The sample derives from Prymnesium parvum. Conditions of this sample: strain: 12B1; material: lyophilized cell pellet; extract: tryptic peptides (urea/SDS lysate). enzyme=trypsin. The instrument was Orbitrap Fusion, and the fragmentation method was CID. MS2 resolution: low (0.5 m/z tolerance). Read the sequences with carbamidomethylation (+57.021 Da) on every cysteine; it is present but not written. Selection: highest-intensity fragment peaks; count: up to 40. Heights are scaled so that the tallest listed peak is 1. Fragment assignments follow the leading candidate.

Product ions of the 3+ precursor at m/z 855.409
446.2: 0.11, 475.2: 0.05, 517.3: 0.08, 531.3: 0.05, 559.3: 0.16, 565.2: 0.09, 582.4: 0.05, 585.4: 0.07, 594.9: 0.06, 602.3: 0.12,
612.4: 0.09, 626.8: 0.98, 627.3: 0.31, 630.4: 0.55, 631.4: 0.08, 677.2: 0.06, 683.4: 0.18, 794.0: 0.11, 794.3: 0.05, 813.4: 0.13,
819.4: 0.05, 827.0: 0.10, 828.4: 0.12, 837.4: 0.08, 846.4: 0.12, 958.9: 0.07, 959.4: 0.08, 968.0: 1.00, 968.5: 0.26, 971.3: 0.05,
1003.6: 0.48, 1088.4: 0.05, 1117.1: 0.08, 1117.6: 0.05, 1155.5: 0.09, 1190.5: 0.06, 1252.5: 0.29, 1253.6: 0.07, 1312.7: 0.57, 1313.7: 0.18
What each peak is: 446.2 = b5 | 531.3 = a6 | 559.3 = b6 | 565.2 = y5 | 602.3 = a7 | 612.4 = b7-H2O | 626.8 = y11²⁺ | 630.4 = b7 | 631.4 = b7 M+1 | 794.0 = y23³⁺ | 827.0 = y15²⁺ | 958.9 = y18-H2O²⁺ | 968.0 = y18²⁺ | 971.3 = y8 | 1003.6 = y19²⁺ | 1088.4 = y21²⁺ | 1117.1 = y22²⁺ | 1155.5 = y10 | 1190.5 = y23²⁺ | 1252.5 = y11 | 1253.6 = y11 M+1 | 1312.7 = b14 | 1313.7 = b14 M+1
Assignment: AIFGGLAPGKPMATPPSNYEGGEM[Oxidation]R
Posterior probability: 99%
Modifications: oxidation on M24 | Formula: C112H174N30O35S2 | Theoretical neutral mass: 2563.2199 Da | Matched intensity: 75% | Cleavages seen: 11 of 24 | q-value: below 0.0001 | Protein: Mitochondrial-processing peptidase subunit alpha (AB1Y20_007074, A0AB34J273) | Location: 250-274